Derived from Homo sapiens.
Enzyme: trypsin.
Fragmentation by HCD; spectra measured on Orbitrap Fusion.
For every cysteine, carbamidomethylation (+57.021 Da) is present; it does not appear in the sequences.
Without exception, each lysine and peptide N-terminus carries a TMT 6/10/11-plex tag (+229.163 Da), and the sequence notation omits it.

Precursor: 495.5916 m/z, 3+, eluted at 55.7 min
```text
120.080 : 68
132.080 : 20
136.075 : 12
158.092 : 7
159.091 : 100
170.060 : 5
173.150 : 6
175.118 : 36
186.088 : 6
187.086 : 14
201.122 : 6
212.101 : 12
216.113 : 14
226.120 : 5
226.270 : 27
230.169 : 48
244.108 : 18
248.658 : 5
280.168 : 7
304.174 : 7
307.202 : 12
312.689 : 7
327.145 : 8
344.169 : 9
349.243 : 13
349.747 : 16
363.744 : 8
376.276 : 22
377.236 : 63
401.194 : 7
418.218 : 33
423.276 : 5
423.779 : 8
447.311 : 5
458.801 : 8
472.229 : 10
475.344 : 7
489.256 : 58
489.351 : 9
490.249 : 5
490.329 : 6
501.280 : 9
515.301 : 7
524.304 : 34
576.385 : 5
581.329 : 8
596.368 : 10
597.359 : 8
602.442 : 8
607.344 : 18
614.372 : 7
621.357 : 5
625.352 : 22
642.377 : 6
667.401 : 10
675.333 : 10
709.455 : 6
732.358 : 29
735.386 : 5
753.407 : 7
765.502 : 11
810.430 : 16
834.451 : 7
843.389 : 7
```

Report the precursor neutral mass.
Evaluating 3 × (m/z − 1.00728) gives 1483.753 Da.

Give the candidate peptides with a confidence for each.
1) FFTQGWAGWR	firm, 99%

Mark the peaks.
159.091 (imm. W); 120.080 (imm. F); 377.236 (b(1)); 489.256 (y(4)); 230.169 (whole tag); 175.118 (y(1)); 524.304 (b(2)); 418.218 (y(3)); 732.358 (y(6)); 625.352 (b(3)); 244.108 (int GW); 607.344 (b(3)-H2O); 810.430 (b(5)); 216.113 (int GW-CO); 349.243 (a(1)); 472.229 (y(4)-NH3); 675.333 (y(5)); 344.169 (y(2)-NH3); 597.359 (a(3)); 753.407 (b(4)); 401.194 (y(3)-NH3); 843.389 (y(7)-NH3); 158.092 (y(1)-NH3); 186.088 (int QG)

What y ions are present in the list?
y1, y3, y4, y5 and y6.